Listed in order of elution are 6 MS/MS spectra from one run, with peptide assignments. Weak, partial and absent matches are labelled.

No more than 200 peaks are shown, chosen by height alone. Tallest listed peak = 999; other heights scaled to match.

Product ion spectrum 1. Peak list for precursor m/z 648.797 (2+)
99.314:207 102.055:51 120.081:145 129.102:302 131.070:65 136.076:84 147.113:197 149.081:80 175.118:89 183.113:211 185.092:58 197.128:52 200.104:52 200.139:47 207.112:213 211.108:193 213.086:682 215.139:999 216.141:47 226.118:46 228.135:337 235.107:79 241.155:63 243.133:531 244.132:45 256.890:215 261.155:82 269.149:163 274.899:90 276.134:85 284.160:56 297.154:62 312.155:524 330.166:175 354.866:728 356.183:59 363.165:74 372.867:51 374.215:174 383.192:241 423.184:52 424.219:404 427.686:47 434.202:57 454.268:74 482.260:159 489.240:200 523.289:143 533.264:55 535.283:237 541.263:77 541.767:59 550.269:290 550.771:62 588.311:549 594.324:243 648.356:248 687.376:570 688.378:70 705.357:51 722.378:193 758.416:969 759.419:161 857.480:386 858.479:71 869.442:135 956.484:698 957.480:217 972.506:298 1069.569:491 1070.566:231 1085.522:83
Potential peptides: none found

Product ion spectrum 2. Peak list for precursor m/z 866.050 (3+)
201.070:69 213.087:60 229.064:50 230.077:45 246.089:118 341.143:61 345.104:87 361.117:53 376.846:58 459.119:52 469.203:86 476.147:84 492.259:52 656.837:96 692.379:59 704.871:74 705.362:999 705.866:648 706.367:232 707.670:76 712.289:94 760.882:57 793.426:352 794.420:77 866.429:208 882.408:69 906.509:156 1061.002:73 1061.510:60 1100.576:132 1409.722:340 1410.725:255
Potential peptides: no peptide assigned

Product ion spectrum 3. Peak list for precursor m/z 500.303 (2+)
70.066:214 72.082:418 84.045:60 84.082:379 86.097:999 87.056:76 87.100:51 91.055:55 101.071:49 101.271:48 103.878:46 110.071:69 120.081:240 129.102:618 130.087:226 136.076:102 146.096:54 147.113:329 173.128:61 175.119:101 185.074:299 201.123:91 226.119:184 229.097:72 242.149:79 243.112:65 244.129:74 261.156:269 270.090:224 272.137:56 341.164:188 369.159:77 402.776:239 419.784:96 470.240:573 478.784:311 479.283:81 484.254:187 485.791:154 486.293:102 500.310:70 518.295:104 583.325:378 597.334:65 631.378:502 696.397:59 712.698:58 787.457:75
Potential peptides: unknown

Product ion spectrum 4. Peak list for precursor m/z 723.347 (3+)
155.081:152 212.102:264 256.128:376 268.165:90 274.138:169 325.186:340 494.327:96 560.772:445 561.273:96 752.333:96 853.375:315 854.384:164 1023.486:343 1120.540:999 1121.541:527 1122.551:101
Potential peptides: {"SSVMPNIGYVPGLTNNEYGR": "90%"}
Species: Saccharomyces cerevisiae
Annotation:
mz,ion
155.08,internal-PG
212.10,internal-PN
256.13,b3-H2O
268.17,internal-PGL
274.14,b3
325.19,internal-PNI
560.77,y10²⁺
561.27,y10²⁺ 13C
752.33,y6
853.38,y7
854.38,y7 13C
1023.49,y9
1120.54,y10
1121.54,y10 13C
1122.55,y10 13C2

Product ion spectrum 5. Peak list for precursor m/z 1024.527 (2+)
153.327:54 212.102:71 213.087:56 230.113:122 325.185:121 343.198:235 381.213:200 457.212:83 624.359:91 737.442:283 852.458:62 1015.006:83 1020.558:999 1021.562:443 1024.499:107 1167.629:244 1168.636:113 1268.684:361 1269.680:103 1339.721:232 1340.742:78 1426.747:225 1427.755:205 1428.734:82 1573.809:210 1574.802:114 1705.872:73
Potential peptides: unidentified

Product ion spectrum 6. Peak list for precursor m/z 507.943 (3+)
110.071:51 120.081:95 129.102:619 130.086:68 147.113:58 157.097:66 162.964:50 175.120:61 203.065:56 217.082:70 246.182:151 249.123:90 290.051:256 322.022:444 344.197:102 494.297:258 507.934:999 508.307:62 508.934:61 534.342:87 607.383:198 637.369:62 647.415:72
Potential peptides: {"GVISDTDNLLTFVK": "90%"}
Species: Saccharomyces cerevisiae
Annotation:
mz,ion
120.08,imm. F
129.10,a2
130.09,y1-NH3
147.11,y1
157.10,b2
203.07,internal-SD
217.08,internal-DT
246.18,y2
249.12,internal-TF
494.30,y4
607.38,y5

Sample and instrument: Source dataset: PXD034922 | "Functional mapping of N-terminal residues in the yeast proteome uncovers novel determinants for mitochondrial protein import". The sample was prepared from Saccharomyces cerevisiae. Digestion enzyme: trypsin. The fragmentation method was HCD, and the measurements were made on Q Exactive.